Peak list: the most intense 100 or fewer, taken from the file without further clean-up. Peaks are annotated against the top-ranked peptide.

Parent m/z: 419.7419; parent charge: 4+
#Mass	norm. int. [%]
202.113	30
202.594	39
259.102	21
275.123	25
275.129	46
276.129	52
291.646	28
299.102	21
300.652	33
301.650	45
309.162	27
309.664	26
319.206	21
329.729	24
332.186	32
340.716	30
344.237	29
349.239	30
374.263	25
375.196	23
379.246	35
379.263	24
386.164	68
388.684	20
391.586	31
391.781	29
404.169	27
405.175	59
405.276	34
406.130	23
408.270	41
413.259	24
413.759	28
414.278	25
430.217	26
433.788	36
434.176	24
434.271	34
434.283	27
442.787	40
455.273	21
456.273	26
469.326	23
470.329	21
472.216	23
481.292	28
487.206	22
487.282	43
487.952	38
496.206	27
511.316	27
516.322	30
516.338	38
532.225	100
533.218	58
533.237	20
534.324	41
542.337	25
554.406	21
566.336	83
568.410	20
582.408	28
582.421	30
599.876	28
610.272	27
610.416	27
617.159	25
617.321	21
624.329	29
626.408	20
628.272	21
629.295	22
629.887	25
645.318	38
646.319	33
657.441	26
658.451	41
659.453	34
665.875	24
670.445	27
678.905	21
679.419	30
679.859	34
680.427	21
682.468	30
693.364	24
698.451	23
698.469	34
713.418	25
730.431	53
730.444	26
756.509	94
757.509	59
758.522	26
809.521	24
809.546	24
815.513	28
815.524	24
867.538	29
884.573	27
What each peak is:
- b2, 275.123
- b3-H2O, 386.164
- b3, 404.169
- y8-NH3++, 434.271
- y8++, 442.787
- y9++, 516.322
- b4, 532.225
- b5, 645.318
- b5 isotope, 646.319
- y6, 657.441
- y7, 756.509
- y7 isotope, 757.509
- y8-NH3, 867.538
- y8, 884.573
Call: HHEQLFQVARKLLG
Est. probability: 0.99
Modifications: none
Formula: C76H122N24O19
Monoisotopic mass: 1674.9318 Da
Precursor error: +4.0 ppm
Cleavages seen: 7 of 13
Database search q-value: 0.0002
Protein: Proline dehydrogenase 1, mitochondrial (Prodh, Q9WU79)
Location: 87-100
Protein's organism: Mus musculus
Residues whose order the peaks leave open: A9-G14

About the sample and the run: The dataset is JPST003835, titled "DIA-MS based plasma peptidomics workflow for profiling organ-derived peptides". Species sampled: Mus musculus. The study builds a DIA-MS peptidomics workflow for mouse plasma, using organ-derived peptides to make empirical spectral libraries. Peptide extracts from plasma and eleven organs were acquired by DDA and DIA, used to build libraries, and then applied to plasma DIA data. Sample details: material: liver; extract: endogenous peptide extract. No protease was added before measurement. MS/MS acquired on timsTOF HT.